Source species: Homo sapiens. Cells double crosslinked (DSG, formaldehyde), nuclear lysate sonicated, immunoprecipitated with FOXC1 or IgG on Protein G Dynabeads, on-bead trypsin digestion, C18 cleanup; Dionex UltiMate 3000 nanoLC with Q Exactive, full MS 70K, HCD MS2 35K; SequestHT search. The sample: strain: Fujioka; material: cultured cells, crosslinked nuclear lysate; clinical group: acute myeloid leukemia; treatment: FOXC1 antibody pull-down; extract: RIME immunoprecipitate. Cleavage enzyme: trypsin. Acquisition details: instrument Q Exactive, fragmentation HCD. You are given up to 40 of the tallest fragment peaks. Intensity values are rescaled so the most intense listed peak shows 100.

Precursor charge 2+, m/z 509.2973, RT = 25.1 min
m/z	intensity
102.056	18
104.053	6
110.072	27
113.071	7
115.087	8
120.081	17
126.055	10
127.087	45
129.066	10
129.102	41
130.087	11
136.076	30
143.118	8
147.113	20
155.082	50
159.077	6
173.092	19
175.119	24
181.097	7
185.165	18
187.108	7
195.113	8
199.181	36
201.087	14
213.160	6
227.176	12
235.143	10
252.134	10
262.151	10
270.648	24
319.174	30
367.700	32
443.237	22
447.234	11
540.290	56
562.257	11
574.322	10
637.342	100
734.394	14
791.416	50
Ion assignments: y1 = 175.119 | y5 = 443.237 | y6 = 540.290 | y6++ = 270.648 | y7 = 637.342 | y7++ = 319.174 | y8 = 734.394 | y8++ = 367.700 | y9 = 791.416 | b2 = 227.176 | a2 = 199.181 | internal-GP-CO = 127.087 | internal-GP = 155.082 | internal-PP = 195.113 | internal-GPP = 252.134
Match: LLGPPPPGGGR
Confidence: confident, 99%
Mods: none
Chemical formula: C46H76N14O12
Mass error: +3.3 ppm
Share of listed intensity explained: 60%
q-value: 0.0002
Source protein: Pre-B-cell leukemia transcription factor 2 (PBX2, P40425)
Order taken from the database: P7-G10